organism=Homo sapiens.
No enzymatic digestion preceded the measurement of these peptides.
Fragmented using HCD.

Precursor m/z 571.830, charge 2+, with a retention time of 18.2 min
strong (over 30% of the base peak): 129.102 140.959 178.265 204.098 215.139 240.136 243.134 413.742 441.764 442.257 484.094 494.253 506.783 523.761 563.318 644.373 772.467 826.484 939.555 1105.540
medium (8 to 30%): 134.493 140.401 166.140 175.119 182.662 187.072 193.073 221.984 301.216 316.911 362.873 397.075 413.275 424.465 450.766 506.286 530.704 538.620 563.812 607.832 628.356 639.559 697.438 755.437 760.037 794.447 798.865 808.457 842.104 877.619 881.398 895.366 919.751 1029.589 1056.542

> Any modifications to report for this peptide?
None.

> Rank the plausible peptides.
1. LEQKQKALNA (99%)

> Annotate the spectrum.
y2 204.098, a2 215.139, y7 772.467, b2 243.134, b8 939.555, p-NH3^2 563.318, y6 644.373, b7^2 413.742, b7 826.484, y8-NH3^2 442.257, y2-NH3 187.072, y8^2 450.766, y9-H2O^2 506.286, b6 755.437

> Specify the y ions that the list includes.
y2, y6, y7 and y8.